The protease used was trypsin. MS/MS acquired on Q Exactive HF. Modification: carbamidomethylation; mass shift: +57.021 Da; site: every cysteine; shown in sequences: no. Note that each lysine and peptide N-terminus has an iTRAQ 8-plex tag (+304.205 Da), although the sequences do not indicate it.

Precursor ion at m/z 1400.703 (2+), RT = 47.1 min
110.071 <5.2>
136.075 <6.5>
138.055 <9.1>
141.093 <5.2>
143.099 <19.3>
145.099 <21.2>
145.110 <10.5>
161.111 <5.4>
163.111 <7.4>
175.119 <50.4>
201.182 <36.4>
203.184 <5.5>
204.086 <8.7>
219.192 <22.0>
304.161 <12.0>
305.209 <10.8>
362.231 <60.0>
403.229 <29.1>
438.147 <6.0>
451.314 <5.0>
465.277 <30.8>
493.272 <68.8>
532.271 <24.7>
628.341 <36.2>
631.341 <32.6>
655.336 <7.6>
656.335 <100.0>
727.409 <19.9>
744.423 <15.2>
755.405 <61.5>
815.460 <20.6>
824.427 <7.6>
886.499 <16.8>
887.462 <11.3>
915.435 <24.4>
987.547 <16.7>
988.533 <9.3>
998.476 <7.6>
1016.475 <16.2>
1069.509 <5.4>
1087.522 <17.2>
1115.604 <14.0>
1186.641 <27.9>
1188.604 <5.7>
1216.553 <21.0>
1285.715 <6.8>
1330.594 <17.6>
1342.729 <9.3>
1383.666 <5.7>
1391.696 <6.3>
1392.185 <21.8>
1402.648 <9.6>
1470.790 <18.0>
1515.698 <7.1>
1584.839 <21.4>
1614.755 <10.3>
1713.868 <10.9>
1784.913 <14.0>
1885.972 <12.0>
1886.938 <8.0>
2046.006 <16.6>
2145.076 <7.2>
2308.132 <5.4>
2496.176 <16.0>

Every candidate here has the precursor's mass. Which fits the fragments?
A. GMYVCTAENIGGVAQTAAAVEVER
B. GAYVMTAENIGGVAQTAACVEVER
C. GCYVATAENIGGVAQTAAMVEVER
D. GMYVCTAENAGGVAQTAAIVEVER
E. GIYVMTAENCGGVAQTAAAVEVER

D
The b and y ions that match come to 22 for A, 6 for B, 7 for C, 32 for D and 6 for E.

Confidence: very high
Assigned peaks: y1 (175.119), y2 (304.161), y3 (403.229), y4 (532.271), y5 (631.341), y6 (744.423), y7 (815.460), y8 (886.499), y9 (987.547), y10 (1115.604), y11 (1186.641), y12 (1285.715), y13 (1342.729), y15 (1470.790), y16 (1584.839), y17 (1713.868), y18 (1784.913), y19 (1885.972), y20 (2046.006), y21 (2145.076), y22 (2308.132), b1 (362.231), b2 (493.272), b3 (656.335), b4 (755.405), b5 (915.435), b6 (1016.475), b7 (1087.522), b8 (1216.553), b9 (1330.594), b12 (1515.698), b13 (1614.755), b6-H2O (998.476), b7-H2O (1069.509), a2 (465.277), a3 (628.341), a4 (727.409), parent-H2O++ (1391.696), parent-NH3++ (1392.185), Y immonium (136.075), tag ion (305.209)